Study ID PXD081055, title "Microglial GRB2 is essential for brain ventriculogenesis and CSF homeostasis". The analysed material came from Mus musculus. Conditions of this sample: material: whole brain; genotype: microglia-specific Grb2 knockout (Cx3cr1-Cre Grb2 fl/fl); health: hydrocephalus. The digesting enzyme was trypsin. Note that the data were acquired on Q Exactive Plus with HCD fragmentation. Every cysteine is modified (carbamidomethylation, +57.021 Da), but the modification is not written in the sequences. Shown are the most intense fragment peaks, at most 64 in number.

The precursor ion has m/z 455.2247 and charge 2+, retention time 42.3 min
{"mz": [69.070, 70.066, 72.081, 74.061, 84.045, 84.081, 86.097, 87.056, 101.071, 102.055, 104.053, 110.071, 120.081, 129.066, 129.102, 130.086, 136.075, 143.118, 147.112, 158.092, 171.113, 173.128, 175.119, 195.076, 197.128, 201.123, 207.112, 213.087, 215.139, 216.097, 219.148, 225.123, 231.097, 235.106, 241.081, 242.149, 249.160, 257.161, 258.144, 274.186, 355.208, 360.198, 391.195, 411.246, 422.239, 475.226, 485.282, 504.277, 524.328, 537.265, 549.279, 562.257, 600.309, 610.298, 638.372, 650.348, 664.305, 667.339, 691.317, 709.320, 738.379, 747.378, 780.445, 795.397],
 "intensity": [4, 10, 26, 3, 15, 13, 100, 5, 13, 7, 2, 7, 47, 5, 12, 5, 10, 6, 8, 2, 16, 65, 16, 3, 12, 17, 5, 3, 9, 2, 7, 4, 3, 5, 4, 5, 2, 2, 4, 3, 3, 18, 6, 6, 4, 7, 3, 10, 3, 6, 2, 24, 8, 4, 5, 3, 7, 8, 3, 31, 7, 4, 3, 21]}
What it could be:
1. SLFSDQGR, 0.99
Chemical formula: C38H60N12O14
Calculated mass: 908.4352 Da
Share of listed intensity explained: 54%
Source protein: Histamine N-methyltransferase (Hnmt, Q91VF2)
Taxon: Mus musculus
Measured neutral mass: 908.435 Da
Annotation: Imm-Q-NH3 = 84.045, Imm-L/I = 86.097, Imm-Q = 101.071, Imm-F = 120.081, y1-NH3 = 158.092, a2 = 173.128, y1 = 175.119, b2 = 201.123, internal FS-CO = 207.112, internal FS = 235.106, y3 = 360.198, y4 = 475.226, y5 = 562.257, y6-H2O = 691.317, y6 = 709.320